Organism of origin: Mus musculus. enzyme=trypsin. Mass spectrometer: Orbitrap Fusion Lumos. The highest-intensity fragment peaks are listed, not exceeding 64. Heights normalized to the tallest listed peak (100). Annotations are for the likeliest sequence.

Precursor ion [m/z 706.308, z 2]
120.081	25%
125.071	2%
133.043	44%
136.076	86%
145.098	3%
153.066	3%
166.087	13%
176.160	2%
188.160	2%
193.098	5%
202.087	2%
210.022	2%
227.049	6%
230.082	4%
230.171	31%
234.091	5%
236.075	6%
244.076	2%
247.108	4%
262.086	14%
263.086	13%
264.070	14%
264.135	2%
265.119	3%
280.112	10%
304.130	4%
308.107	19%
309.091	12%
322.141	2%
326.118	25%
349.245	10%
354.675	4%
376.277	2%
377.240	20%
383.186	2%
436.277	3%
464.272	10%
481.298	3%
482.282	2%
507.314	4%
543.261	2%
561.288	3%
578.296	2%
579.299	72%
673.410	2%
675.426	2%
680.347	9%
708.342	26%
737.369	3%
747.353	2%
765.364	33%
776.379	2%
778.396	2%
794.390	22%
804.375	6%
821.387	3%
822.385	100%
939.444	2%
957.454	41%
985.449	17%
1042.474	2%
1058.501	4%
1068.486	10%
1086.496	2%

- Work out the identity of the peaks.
    166.087 y1 +F
  326.118 y2 +C(cam)
  377.240 b1 +(tmt)-F
  464.272 b2 +S
  579.299 b3 +D
  708.342 b4 +E
  765.364 b5 +G
  822.385 b6 +G
  985.449 b7 +Y
  1086.496 b8 +T
  308.107 y2-18
  561.288 b3-18
  747.353 b5-18
  804.375 b6-18
  1068.486 b8-18
  349.245 a1
  436.277 a2
  680.347 a4
  737.369 a5
  794.390 a6
  957.454 a7
  1058.501 a8
  234.091 TC(cam)-28 internal
  244.076 TC(cam)-18 internal
  247.108 YT-18 internal
  262.086 TC(cam) internal
  265.119 YT internal
  304.130 GYT-18 internal
  322.141 GYT internal
  120.081 immonium F
  133.043 immonium C(cam)
  136.076 immonium Y
  230.171 tag ion

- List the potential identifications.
  * (tmt)-FSDEGGYTC(cam)F (0.99)

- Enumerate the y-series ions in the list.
  y1 and y2.

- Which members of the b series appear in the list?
  b1, b2, b3, b4, b5, b6, b7 and b8.

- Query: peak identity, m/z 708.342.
  m/z 708.342 represents b4, namely the first 4 residues (FSDE), charge 1+.

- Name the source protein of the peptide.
  Myelin-oligodendrocyte glycoprotein (Mog, Q61885), residues 118 to 127.